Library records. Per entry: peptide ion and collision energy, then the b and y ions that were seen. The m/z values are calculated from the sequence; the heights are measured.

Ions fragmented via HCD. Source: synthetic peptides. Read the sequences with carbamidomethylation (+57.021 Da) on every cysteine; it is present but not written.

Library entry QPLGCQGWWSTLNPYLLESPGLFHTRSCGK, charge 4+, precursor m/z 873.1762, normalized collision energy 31
MZ=147.113 y=9 id=y1+
MZ=204.134 y=5 id=y2+
MZ=226.119 y=9 id=b2+
MZ=396.224 y=10 id=b4+
MZ=451.197 y=6 id=y4+
MZ=556.255 y=7 id=b5+
MZ=630.319 y=28 id=y11++
MZ=654.668 y=18 id=y17+++
MZ=673.835 y=22 id=y12++
MZ=684.313 y=7 id=b6+
MZ=708.346 y=13 id=y6+
MZ=730.377 y=9 id=y19+++
MZ=738.357 y=23 id=y13++
MZ=741.335 y=14 id=b7+
MZ=794.899 y=41 id=y14++
MZ=845.405 y=22 id=y7+
MZ=851.441 y=52 id=y15++
MZ=927.414 y=41 id=b8+
MZ=932.972 y=18 id=y16++
MZ=981.499 y=100 id=y17++
MZ=992.473 y=13 id=y8+
MZ=1038.520 y=45 id=y18++
MZ=1113.493 y=13 id=b9+
MZ=1145.586 y=8 id=y20++
MZ=1162.579 y=10 id=y10+
MZ=1189.102 y=6 id=y21++
MZ=1259.631 y=36 id=y11+
MZ=1346.663 y=21 id=y12+
MZ=1475.706 y=12 id=y13+

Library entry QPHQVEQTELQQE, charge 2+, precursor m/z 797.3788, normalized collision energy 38
MZ=148.060 y=65 id=y1+
MZ=226.119 y=7 id=b2+
MZ=276.119 y=72 id=y2+
MZ=363.178 y=100 id=b3+
MZ=404.178 y=9 id=y3+
MZ=424.206 y=12 id=b7++
MZ=474.730 y=19 id=b8++
MZ=491.236 y=21 id=b4+
MZ=539.252 y=9 id=b9++
MZ=590.305 y=19 id=b5+
MZ=719.347 y=53 id=b6+
MZ=847.406 y=26 id=b7+
MZ=948.453 y=19 id=b8+
MZ=1077.496 y=38 id=b9+
MZ=1190.580 y=19 id=b10+
MZ=1318.639 y=5 id=b11+

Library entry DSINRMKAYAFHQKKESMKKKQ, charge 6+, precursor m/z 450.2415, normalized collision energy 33
MZ=138.089 y=5 id=y2++
MZ=147.076 y=100 id=y1+
MZ=203.066 y=22 id=b2+
MZ=266.184 y=3 id=y4++
MZ=275.171 y=35 id=y2+
MZ=331.705 y=5 id=y5++
MZ=375.221 y=20 id=y6++
MZ=403.266 y=26 id=y3+
MZ=423.219 y=4 id=b7++
MZ=430.193 y=29 id=b4+
MZ=439.742 y=14 id=y7++
MZ=467.266 y=53 id=y11+++
MZ=503.789 y=18 id=y8++
MZ=516.289 y=35 id=y12+++
MZ=531.361 y=19 id=y4+
MZ=539.968 y=46 id=y13+++
MZ=567.837 y=22 id=y9++
MZ=586.294 y=12 id=b5+
MZ=594.322 y=41 id=y14+++
MZ=606.986 y=6 id=b15+++
MZ=618.001 y=29 id=y15+++
MZ=631.866 y=13 id=y10++
MZ=660.700 y=5 id=y16+++
MZ=700.396 y=17 id=y11++
MZ=749.434 y=8 id=y6+
MZ=773.930 y=9 id=y12++
MZ=809.448 y=12 id=y13++
MZ=878.476 y=4 id=y7+

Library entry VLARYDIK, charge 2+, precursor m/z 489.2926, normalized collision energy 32
MZ=147.113 y=32 id=y1+
MZ=213.160 y=5 id=b2+
MZ=260.197 y=48 id=y2+
MZ=284.197 y=1 id=b3+
MZ=359.698 y=2 id=b6++
MZ=375.224 y=1 id=y3+
MZ=383.216 y=1 id=y6++
MZ=439.758 y=3 id=y7++
MZ=440.298 y=2 id=b4+
MZ=538.287 y=1 id=y4+
MZ=603.361 y=1 id=b5+
MZ=694.388 y=1 id=y5+
MZ=718.388 y=100 id=b6+
MZ=765.425 y=16 id=y6+
MZ=831.472 y=9 id=b7+
MZ=878.509 y=8 id=y7+

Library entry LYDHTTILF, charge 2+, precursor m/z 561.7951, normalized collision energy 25
MZ=166.086 y=76 id=y1+
MZ=277.155 y=1 id=b2+
MZ=279.170 y=38 id=y2+
MZ=366.172 y=1 id=b6++
MZ=392.254 y=1 id=y3+
MZ=422.714 y=7 id=b7++
MZ=479.256 y=5 id=b8++
MZ=529.241 y=2 id=b4+
MZ=630.288 y=4 id=b5+
MZ=731.336 y=19 id=b6+
MZ=844.420 y=100 id=b7+
MZ=846.436 y=3 id=y7+
MZ=957.504 y=64 id=b8+
MZ=1009.499 y=1 id=y8+

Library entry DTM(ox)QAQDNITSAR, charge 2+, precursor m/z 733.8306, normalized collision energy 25
MZ=175.119 y=15 id=y1+
MZ=217.082 y=3 id=b2+
MZ=246.156 y=16 id=y2+
MZ=333.188 y=44 id=y3+
MZ=364.117 y=25 id=b3+
MZ=434.236 y=75 id=y4+
MZ=452.728 y=1 id=y8++
MZ=492.176 y=31 id=b4+
MZ=547.320 y=15 id=y5+
MZ=552.276 y=4 id=y10++
MZ=563.213 y=55 id=b5+
MZ=625.793 y=66 id=y11++
MZ=661.363 y=25 id=y6+
MZ=676.317 y=11 id=y12++
MZ=691.272 y=11 id=b6+
MZ=776.390 y=58 id=y7+
MZ=806.299 y=5 id=b7+
MZ=904.448 y=100 id=y8+
MZ=920.341 y=4 id=b8+
MZ=975.485 y=79 id=y9+
MZ=1033.426 y=18 id=b9+
MZ=1103.544 y=45 id=y10+
MZ=1134.473 y=5 id=b10+
MZ=1221.505 y=1 id=b11+
MZ=1250.579 y=3 id=y11+
MZ=1292.542 y=2 id=b12+